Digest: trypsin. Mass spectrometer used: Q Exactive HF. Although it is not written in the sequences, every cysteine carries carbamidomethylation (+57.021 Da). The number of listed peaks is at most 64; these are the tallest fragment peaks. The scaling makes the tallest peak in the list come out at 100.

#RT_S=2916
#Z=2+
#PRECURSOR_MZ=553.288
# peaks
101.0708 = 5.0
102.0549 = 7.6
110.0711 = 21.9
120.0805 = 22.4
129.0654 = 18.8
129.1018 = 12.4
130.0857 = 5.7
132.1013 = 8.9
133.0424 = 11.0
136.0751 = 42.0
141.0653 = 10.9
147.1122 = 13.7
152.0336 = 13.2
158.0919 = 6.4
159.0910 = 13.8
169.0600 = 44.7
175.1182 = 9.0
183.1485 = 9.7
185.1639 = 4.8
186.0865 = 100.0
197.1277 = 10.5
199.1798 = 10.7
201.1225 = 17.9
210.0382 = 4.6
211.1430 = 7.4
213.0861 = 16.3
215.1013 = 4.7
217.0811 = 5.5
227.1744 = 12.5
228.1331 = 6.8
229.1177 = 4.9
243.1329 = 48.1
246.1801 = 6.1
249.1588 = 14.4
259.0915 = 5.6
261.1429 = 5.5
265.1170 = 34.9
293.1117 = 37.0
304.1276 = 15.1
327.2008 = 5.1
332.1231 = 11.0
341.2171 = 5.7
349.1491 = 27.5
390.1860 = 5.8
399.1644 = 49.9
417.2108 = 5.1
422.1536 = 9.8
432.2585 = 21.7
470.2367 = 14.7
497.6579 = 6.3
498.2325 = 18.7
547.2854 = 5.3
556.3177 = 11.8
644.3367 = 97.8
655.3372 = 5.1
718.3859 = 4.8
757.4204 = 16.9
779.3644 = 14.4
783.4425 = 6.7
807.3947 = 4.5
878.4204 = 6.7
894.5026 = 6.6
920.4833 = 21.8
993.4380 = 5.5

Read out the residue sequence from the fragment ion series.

Precursor m/z = 553.288, charge = 2+, neutral mass = 1104.561 Da.

The y ladder begins at 19.018 (water plus a proton) and is read from the C-terminus:
y1 147.1122: +128.0944 = K
y2 246.1801: +99.0679 = V
y3 432.2585: +186.0784 = W
y4 547.2854: +115.0269 = D
y5 644.3367: +97.0513 = P
y6 757.4204: +113.0837 = L/I
y7 920.4833: +163.0629 = Y
From the last y ion up to MH+: 185.09 = a gap that may be A + N, or G + Q (this step gives no order)

b ladder as read from the N-terminus, with a proton (1.007) as the base:
b2 186.0865: +185.0792 = a gap that may be A + N, or G + Q (this step gives no order)
b3 349.1491: +163.0626 = Y

The steps fix [185.0792 Da]YLPDWVK, where a mass stands for residues that they leave open. L stands for leucine or isoleucine, which have the same mass.

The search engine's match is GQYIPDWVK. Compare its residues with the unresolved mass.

185.0792: GQ, 185.080 by calculation
Calculated mass 1104.560 Da; observed 1104.561 Da.

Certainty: firm, 99%
Matched peaks: 101.07 -> imm. Q, 129.10 -> y(1)-H2O, 130.09 -> y(1)-NH3, 136.08 -> imm. Y, 147.11 -> y(1), 158.09 -> a(2), 159.09 -> imm. W, 169.06 -> b(2)-NH3, 183.15 -> int(IP-CO), 186.09 -> b(2), 211.14 -> int(IP), 213.09 -> int(PD), 246.18 -> y(2), 332.12 -> b(3)-NH3, 349.15 -> b(3), 399.16 -> int(PDW), 432.26 -> y(3), 498.23 -> int(PDWV), 547.29 -> y(4), 644.34 -> y(5), 757.42 -> y(6), 920.48 -> y(7)